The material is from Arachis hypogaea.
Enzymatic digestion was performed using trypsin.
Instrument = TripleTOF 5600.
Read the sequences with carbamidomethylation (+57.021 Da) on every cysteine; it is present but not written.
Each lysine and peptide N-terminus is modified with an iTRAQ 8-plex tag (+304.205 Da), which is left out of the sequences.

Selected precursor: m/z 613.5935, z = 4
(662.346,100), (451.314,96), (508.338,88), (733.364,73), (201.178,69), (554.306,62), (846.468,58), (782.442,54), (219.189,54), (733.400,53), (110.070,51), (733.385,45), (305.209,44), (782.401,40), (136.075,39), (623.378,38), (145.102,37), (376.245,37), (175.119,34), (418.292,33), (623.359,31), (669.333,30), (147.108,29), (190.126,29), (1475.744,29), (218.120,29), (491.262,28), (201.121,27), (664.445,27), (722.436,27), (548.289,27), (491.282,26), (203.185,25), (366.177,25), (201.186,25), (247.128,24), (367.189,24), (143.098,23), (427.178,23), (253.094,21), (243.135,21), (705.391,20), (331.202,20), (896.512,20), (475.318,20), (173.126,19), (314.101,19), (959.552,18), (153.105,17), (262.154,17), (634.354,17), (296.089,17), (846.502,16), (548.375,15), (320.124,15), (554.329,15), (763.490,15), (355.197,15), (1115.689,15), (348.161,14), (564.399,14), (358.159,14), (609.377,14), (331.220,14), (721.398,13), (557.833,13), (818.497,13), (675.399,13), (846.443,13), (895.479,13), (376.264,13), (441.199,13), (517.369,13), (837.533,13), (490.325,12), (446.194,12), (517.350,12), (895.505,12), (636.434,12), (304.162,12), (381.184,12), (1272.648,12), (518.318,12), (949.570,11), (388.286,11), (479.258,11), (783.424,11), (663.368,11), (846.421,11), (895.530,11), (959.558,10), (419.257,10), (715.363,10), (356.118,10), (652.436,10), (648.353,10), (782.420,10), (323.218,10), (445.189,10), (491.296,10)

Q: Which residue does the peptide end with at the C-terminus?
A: Lysine (K).

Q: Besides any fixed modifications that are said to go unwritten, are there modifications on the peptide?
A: None.

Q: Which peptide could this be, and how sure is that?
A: ADGNALIEDSIVNIVDGK (confidence 99%)

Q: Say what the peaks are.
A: 358.159 int(IED); 376.245 b1; 451.314 y1; 491.282 b2; 508.338 y2; 548.289 b3; 623.359 y3; 662.346 b4; 715.363 b5-H2O; 722.436 y4; 733.385 b5; 818.497 y5-NH3; 846.468 b6; 895.505 y14^2; 949.570 y6; 959.552 b7; 1272.648 b10-H2O

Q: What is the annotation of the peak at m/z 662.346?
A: The ion observed at m/z 662.346 is b4. It represents the first 4 residues (ADGN), charge 1+.

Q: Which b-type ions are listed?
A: b1, b2, b3, b4, b5, b6 and b7.